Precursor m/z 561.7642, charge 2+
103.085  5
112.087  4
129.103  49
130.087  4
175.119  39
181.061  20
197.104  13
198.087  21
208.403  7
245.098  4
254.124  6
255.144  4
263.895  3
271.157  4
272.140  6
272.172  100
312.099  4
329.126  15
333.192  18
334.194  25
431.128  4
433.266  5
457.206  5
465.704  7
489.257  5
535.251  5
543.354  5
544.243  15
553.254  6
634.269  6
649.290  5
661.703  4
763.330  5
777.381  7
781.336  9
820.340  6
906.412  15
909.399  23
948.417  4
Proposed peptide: GRGAFC[+57.0215]NGQR (confidence 0.99)
Mods: carbamidomethylation on C6
Monoisotopic mass: 1121.5149 Da
Mass error: -0.9 ppm
Intensity explained: 28%
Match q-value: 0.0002
From protein: Inositol monophosphatase 2 (IMPA2, O14732)
Residues whose order the peaks leave open: G1-R2, G3-A4
Ion assignments: immonium R-NH3 (112.087); y1 (175.119); b2-NH3 (197.104); b3-NH3 (254.124); b9-H2O(2+) (465.704); b5 (489.257); prec-NH3(2+) (553.254); y5 (634.269); b6 (649.290); b7 (763.330); y6 (781.336); b8 (820.340); y8 (909.399); b9 (948.417)

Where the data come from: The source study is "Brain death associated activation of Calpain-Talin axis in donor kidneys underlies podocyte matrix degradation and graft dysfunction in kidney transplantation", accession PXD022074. Biological source: Homo sapiens. Experimental condition: run type: fraction series; material: kidney cortex biopsy, pooled; fraction: gel slice 17. Digestion protease: trypsin. Instrument | Q Exactive HF.